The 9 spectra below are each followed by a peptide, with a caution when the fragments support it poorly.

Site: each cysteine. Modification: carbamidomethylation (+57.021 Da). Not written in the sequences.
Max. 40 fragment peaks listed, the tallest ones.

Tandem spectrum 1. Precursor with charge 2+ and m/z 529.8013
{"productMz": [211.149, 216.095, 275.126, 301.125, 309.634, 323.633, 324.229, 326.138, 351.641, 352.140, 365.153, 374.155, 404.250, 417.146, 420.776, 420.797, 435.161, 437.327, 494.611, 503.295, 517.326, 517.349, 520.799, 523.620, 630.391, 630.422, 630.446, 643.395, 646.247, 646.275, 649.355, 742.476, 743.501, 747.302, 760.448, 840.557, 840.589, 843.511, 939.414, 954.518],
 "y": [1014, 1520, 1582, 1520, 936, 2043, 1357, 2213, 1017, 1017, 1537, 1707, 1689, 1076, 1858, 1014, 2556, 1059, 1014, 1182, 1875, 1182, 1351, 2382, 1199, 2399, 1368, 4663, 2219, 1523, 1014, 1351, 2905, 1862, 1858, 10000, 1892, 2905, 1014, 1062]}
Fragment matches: none made
Peptide matches: no confident match

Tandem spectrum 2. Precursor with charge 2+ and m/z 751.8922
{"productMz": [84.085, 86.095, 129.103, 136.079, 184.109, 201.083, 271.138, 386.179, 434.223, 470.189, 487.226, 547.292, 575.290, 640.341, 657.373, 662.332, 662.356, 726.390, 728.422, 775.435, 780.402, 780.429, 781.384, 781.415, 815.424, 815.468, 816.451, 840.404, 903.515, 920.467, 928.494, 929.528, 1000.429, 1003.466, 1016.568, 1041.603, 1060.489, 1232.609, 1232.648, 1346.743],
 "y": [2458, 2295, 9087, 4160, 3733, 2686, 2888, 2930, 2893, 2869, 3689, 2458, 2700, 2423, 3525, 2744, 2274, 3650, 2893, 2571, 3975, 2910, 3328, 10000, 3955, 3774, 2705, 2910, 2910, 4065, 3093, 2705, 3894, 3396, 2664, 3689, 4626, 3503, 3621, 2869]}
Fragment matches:
Imm-L/I: 86.095
y1-18: 129.103
a5: 547.292
b5: 575.290
y7: 815.424
y8: 928.494
y9: 1041.603
Peptide matches:
1) TISCLLPDDLEVK (65%)
2) anything else (35%)

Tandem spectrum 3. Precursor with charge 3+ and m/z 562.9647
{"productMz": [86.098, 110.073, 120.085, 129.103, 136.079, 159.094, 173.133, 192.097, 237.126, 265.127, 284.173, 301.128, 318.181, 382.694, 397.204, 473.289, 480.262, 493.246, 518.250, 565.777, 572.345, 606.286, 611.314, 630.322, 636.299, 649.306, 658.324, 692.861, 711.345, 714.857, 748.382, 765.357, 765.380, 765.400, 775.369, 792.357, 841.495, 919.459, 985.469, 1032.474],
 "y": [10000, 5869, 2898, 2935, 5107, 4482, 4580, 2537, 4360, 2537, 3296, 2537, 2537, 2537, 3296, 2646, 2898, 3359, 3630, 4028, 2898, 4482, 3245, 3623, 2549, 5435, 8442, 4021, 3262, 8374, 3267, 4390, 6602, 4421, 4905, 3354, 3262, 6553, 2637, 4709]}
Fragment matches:
Imm-L/I: 86.098
Imm-H: 110.073
y1-18: 129.103
Peptide matches:
1) KHEGFERDLAALGDK with an M+1 precursor (30%)
2) anything else (70%)

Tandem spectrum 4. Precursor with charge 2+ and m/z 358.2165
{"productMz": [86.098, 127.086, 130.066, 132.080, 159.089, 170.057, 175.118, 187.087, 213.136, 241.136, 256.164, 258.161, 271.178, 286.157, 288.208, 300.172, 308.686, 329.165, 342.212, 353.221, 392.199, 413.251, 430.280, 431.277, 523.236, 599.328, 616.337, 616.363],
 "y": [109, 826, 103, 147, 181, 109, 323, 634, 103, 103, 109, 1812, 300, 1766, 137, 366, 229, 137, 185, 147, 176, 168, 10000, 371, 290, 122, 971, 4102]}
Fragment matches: none made
Peptide matches: no reliable match

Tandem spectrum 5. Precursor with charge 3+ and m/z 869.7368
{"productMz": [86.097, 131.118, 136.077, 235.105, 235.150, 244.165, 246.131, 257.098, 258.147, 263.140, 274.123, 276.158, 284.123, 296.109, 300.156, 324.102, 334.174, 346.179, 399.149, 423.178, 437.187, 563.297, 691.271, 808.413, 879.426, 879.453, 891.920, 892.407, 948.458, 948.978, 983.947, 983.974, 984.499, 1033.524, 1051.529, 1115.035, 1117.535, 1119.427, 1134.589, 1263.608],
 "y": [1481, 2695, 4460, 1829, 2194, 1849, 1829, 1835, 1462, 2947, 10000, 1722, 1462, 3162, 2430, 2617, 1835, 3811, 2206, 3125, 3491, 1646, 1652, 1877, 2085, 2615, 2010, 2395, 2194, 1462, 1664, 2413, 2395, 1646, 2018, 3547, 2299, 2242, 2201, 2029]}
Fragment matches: none made
Peptide matches: no confident match

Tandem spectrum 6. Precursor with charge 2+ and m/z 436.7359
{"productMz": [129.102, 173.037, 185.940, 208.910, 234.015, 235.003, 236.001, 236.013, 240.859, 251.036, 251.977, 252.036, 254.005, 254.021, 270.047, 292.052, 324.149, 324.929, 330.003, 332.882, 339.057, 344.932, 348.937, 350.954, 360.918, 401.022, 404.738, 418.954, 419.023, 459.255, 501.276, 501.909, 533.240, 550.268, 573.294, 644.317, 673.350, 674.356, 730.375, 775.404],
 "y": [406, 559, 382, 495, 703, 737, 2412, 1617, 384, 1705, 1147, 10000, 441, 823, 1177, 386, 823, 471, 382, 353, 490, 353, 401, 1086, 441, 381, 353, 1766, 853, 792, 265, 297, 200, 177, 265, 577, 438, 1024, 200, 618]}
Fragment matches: none made
Peptide matches: not identified

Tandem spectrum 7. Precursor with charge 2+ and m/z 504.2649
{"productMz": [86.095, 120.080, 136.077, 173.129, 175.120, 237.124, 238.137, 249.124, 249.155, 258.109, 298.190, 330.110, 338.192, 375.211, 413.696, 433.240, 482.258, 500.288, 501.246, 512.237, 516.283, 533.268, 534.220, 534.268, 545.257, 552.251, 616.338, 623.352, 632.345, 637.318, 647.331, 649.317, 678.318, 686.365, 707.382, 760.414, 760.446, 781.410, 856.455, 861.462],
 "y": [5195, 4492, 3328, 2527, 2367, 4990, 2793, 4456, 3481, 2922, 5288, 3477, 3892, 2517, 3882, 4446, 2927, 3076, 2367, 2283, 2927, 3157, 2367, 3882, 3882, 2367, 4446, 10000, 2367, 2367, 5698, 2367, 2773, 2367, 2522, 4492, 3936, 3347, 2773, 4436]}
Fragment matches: none made
Peptide matches: unidentified

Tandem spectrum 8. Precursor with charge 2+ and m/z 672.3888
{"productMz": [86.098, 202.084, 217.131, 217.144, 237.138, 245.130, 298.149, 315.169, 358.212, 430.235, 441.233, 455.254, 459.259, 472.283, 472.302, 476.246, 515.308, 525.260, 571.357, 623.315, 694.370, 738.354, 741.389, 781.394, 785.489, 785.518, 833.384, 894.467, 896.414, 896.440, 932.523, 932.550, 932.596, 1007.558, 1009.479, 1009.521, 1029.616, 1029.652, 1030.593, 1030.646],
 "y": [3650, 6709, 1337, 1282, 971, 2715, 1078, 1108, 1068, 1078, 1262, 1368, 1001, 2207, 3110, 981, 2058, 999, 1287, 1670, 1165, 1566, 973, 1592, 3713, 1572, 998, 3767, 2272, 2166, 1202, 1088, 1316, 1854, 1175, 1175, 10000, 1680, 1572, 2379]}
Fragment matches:
Imm-L/I: 86.098
b3: 202.084
b4: 315.169
y9^2: 515.308
y8: 932.550
y9: 1029.616
Peptide matches:
1) SGGLPLVLSMLTR (30%)
2) anything else (70%)

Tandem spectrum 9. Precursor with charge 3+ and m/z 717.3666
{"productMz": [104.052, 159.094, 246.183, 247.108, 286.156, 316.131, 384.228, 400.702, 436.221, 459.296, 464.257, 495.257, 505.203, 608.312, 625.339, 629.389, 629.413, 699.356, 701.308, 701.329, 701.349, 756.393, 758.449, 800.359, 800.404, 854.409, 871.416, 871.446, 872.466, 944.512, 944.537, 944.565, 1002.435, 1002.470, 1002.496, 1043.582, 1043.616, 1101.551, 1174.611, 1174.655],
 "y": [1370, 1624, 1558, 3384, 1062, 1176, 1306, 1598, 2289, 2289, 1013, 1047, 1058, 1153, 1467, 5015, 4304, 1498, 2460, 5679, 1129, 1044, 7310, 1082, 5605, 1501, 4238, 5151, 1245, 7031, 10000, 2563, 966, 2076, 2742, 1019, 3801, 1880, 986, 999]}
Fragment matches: none made
Peptide matches: none found

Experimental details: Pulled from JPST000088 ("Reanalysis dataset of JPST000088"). The analysed material came from Homo sapiens. The enzyme used for digestion was trypsin. The instrument was TripleTOF 5600.